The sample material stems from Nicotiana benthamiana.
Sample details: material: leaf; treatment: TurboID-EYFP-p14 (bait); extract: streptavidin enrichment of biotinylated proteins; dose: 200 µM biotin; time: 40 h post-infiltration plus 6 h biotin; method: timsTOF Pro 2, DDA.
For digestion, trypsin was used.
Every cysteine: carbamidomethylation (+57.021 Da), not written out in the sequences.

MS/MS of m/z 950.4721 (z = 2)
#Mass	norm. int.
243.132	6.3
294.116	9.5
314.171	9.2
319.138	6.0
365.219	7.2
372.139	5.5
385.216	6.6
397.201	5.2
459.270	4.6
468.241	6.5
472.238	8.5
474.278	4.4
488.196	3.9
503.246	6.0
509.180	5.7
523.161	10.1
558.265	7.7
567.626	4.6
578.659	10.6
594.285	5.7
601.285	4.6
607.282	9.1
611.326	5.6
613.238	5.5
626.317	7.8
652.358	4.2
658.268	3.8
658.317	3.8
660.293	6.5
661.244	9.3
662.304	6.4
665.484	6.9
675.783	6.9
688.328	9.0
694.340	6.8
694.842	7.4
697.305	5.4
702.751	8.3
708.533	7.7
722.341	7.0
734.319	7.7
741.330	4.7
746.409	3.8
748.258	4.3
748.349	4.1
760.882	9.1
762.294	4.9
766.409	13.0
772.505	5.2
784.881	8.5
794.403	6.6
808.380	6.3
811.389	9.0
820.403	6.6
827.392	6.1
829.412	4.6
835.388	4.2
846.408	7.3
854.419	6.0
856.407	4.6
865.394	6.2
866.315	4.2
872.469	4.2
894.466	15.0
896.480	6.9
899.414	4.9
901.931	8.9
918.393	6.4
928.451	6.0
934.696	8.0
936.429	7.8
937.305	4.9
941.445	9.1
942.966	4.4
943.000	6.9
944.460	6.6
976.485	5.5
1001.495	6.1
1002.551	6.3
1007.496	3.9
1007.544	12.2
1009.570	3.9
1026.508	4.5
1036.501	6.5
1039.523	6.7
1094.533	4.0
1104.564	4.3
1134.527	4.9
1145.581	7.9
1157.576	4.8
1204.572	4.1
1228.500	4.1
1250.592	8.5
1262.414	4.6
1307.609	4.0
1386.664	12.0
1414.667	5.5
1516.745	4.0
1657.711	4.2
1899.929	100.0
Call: LEAATDEYIQNTSVAFK 0.90
Modifications: none
Molecular formula: C84H130N20O30
Monoisotopic mass: 1898.9262 Da
Precursor mass error: +1.8 ppm
Bonds covered: 9 of 16
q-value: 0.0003
Observed mass: 1898.930 Da
Residues the ladder does not order: L1-E2, A4-T5, E7-Y8, T12-V14, A15-K17
Identified fragments:
ion	m/z
b2+	243.132
b3+	314.171
y3+	365.219
b5-H2O+	468.241
b6+	601.285
y6+	652.358
y7+	766.409
y14-H2O++	784.881
y15-H2O++	820.403
y15++	829.412
y8+	894.466
y9+	1007.544
b10+	1134.527
y12+	1414.667
p+	1899.929